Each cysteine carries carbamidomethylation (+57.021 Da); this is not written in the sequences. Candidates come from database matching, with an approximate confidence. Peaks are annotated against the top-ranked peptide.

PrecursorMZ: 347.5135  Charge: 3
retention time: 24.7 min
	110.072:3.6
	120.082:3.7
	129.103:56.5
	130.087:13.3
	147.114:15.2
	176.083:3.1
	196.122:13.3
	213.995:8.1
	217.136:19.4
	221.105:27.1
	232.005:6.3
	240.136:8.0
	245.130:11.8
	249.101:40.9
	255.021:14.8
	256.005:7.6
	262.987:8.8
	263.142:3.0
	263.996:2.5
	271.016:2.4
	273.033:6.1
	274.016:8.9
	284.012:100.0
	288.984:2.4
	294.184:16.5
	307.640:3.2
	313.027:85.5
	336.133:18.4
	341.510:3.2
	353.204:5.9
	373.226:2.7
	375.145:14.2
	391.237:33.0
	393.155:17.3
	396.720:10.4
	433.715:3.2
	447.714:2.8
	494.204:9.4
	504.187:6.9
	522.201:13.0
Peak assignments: 110.072 = immonium H, 120.082 = immonium F, 129.103 = y1-H2O, 130.087 = y1-NH3, 147.114 = y1, 196.122 = y3++, 217.136 = PF-CO internal, 221.105 = a2, 245.130 = PF internal, 249.101 = b2, 294.184 = y2, 336.133 = b3, 341.510 = precursor-H2O+++, 353.204 = y6++, 373.226 = y3-H2O, 375.145 = b4-H2O, 391.237 = y3, 393.155 = b4, 396.720 = y7++, 447.714 = b8++, 494.204 = a5, 504.187 = b5-H2O, 522.201 = b5
Possible sequences: {"(pyro)-QHSGEKPFK": "99%"}
Theoretical neutral mass: 1039.5087 Da | Precursor mass error: +9.6 ppm | Matched intensity: 57% | Bonds covered: 7 of 8 | Protein's organism: Homo sapiens | Measured neutral mass: 1039.519 Da | Residues whose order the peaks leave open: Q1-H2

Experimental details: The sample comes from Homo sapiens. Proteolysis was carried out with trypsin. Fragmentation | HCD.